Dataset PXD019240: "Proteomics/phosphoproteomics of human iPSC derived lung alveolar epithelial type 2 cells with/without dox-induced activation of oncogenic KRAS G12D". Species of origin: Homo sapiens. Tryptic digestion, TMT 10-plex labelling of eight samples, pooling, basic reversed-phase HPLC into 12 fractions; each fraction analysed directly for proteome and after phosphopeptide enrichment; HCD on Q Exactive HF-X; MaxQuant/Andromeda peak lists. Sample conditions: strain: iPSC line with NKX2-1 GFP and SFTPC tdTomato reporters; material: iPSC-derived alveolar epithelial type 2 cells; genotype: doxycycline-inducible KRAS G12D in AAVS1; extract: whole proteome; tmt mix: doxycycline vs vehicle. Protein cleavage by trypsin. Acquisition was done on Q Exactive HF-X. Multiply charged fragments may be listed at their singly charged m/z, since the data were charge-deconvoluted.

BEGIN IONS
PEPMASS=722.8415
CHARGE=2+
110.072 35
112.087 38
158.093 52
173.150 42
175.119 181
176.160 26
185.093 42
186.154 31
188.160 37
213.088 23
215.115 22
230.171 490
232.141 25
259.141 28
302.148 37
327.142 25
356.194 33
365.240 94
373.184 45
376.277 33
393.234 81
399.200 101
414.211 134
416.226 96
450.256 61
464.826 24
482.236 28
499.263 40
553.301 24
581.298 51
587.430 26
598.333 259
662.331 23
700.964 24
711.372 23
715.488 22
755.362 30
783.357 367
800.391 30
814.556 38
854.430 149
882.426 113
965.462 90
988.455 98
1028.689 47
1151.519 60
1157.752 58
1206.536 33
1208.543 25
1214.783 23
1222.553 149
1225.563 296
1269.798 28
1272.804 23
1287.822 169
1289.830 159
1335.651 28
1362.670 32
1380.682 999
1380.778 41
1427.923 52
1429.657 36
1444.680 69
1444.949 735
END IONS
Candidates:
* [+229.1629]-YGMSDVM[+15.9949]PSGR	99%
Monoisotopic mass: 1443.6689 Da | Precursor error: -0.3 ppm | From protein: Pumilio homolog 1 (PUM1, Q14671) | Protein positions: 819-829
What each peak is:
112.087,Imm-R-NH3
158.093,y1-NH3
175.119,y1
215.115,y2-NH3
230.171,cleaved tag
232.141,y2
302.148,y3-NH3
365.240,a1
393.234,b1
399.200,y4-NH3
416.226,y4
450.256,b2
499.263,y5-CH4SO
553.301,a3
581.298,b3
598.333,y6-CH4SO
662.331,y6
755.362,a5
783.357,b5
800.391,y8-CH4SO
854.430,a6
882.426,b6
965.462,b7-CH4SO
988.455,y10-CH4SO
1444.680,prec